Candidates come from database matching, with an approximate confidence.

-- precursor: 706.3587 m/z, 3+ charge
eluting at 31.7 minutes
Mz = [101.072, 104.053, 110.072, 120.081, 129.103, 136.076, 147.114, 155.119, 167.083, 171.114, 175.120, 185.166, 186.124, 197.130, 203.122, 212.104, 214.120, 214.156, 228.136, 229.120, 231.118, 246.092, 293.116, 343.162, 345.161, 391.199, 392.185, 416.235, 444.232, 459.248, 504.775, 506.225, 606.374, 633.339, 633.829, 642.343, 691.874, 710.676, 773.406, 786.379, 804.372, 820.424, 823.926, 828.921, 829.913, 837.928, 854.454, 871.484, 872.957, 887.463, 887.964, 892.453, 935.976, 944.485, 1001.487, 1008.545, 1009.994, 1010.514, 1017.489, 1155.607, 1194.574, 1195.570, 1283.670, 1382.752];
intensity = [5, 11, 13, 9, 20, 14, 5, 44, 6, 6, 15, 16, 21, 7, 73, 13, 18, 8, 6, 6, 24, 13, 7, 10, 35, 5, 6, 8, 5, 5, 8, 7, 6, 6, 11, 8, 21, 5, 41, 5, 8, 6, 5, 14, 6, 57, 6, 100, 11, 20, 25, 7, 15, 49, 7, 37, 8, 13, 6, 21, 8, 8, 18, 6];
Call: VM[+15.9949]N[-17.0265]VEYVQFHPTTLFHR
ID confidence: unlikely, 35%
Observed mass: 2116.054 Da
Explained peaks: 101.07 is immonium Q; 104.05 is immonium M; 110.07 is immonium H; 120.08 is immonium F; 136.08 is immonium Y; 175.12 is y1; 228.14 is internal VQ; 229.12 is internal VE; 293.12 is internal EY; 391.20 is internal YVQ; 392.19 is internal VEY; 459.25 is y3; 504.78 is y8^2+; 633.34 is y10-H2O^2+; 633.83 is y10-NH3^2+; 642.34 is y10^2+; 691.87 is y11^2+; 773.41 is y12^2+; 828.92 is y13-H2O^2+; 837.93 is y13^2+; 854.45 is y7-NH3; 871.48 is y7; 887.46 is y14^2+; 887.96 is y14^2+ 13C; 935.98 is y15^2+; 1008.55 is y8; 1155.61 is y9; 1283.67 is y10; 1382.75 is y11

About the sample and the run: Sample conditions: material: cells; genotype: wild type; treatment: electron donor: methanol; dose: 20 mM; medium: sulfate basal medium with cobalt and vitamin B12; time: mid-exponential phase. The sample was digested using trypsin. Acquisition: HCD on Orbitrap Exploris 480.